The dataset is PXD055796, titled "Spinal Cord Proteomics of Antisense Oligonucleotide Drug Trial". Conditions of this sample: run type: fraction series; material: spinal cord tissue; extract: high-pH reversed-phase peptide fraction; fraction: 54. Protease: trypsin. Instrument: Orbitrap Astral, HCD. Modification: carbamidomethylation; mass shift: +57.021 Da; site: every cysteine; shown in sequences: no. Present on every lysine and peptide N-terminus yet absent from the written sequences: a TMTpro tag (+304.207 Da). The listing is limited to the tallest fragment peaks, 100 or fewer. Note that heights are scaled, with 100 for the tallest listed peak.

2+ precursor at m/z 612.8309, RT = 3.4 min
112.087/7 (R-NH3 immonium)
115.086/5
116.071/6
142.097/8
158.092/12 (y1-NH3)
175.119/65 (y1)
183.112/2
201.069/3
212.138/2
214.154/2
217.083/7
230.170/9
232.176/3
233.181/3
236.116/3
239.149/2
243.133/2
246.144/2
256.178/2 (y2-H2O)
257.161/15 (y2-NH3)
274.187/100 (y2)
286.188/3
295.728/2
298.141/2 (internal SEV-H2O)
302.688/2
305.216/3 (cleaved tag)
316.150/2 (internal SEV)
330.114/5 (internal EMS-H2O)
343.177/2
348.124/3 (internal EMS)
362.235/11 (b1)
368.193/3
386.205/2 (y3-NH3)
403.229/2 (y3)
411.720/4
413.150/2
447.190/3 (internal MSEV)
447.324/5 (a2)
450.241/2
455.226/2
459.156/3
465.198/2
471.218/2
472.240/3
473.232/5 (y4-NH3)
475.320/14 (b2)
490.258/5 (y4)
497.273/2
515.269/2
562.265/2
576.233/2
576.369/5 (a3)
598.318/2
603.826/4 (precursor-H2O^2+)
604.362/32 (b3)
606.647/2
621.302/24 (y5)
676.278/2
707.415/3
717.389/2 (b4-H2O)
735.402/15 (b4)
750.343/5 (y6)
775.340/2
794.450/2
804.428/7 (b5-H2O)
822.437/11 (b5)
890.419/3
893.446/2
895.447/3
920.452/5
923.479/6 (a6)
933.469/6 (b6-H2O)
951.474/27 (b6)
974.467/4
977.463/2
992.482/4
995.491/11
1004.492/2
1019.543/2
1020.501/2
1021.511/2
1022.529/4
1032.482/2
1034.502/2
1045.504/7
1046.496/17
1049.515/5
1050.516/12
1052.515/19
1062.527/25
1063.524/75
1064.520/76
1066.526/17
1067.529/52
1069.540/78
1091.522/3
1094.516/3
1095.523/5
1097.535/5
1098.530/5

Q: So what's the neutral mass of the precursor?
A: The m/z less the proton mass (1.00728), all multiplied by 2, is 1223.647 Da.

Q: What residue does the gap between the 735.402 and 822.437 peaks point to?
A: The residue mass of serine (S) is 87.032, which matches the gap of 87.035.

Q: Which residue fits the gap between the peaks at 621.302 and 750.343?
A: Gap of 129.041 observed, consistent with residue mass 129.043 for glutamate (E).

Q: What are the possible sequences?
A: GIEMSEVR
Confidence in the match: firm, 99%
Other contenders: none

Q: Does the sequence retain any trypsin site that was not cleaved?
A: No.

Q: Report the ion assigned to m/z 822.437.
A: m/z 822.437 = b5; the first 5 residues (GIEMS), charge 1+.

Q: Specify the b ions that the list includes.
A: b1, b2, b3, b4, b5 and b6.

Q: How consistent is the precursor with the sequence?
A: The calculated m/z is 612.8325, so the error is -2.6 ppm.